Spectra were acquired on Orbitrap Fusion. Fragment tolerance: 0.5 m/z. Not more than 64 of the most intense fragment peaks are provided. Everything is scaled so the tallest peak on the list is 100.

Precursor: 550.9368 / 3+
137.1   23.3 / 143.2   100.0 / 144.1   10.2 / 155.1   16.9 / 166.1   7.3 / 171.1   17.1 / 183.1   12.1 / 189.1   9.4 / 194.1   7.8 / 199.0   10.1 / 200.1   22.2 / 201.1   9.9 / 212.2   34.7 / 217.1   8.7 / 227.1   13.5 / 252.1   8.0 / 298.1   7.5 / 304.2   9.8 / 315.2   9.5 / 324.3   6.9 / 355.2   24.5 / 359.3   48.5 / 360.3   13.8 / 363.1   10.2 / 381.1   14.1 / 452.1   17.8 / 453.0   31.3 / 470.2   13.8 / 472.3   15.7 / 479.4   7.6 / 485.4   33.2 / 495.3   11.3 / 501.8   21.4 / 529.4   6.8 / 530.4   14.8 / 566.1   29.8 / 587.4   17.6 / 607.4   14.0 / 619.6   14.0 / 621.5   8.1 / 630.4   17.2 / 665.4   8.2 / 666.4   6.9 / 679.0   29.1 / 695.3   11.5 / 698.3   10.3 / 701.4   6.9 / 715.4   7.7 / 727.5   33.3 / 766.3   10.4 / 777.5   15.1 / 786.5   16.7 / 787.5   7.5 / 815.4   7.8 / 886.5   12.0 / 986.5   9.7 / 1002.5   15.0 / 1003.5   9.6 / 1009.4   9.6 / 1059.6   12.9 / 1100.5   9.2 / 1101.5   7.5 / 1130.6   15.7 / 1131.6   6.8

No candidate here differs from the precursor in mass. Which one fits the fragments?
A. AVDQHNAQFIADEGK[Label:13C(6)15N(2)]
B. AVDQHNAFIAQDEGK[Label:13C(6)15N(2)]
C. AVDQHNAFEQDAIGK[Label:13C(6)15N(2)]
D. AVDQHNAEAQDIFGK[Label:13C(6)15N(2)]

Candidate D.

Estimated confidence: near certain
Labelled peaks:
- y1-H2O, 137.1
- a2, 143.2
- y1, 155.1
- b2, 171.1
- y2-H2O, 194.1
- y2, 212.2
- y3, 359.3
- y3 13C, 360.3
- y4, 472.3
- y5, 587.4
- y11 2+, 619.6
- b6, 665.4
- y6-NH3, 698.3
- y6, 715.4
- y7, 786.5
- y7 13C, 787.5
- y9, 986.5
- y10, 1100.5
- y10 13C, 1101.5